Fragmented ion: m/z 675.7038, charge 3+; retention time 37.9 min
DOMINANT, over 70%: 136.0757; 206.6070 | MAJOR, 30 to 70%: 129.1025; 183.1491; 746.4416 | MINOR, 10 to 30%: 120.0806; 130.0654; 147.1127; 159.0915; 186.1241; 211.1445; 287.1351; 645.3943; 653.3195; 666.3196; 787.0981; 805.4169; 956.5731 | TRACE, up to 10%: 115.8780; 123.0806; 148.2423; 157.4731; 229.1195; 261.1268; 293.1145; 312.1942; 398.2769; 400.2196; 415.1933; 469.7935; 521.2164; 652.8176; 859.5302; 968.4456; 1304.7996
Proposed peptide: GKVIDYEYTPLTANITVK
Assignment confidence: 90%
Competing matches: none
PTMs: none
Formula: C93H149N21O29
Bonds covered: 8 of 17
Organism: Pyrococcus furiosus
Neutral mass: 2024.090 Da
Order not fixed by the main ion series: G1-K2, V3-I4, D5-E7, Y8-T9, A13-V17
Fragment ions: y1-H2O 129.1025, Y immonium 136.0757, y1 147.1127, b2 186.1241, internal TAN 287.1351, internal TPL 312.1942, b4 398.2769, internal LTAN 400.2196, y9-H2O^2+ 469.7935, y6 645.3943, y7 746.4416, b7 805.4169, y8 859.5302, y9 956.5731

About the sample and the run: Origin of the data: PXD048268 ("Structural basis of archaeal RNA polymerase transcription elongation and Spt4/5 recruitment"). Material from Pyrococcus furiosus was analysed. Sample conditions: strain: HisOnly; material: His-tag affinity eluate from cell lysate; genotype: plasmid expressing 6xHis-tag only; treatment: pulldown bait: His-tag only (control); time: 12 hours growth; medium: half-strength SME with yeast extract, peptone, pyruvate; setting: 95 °C, anaerobic. Enzyme: trypsin. Spectra were acquired on Q Exactive HF.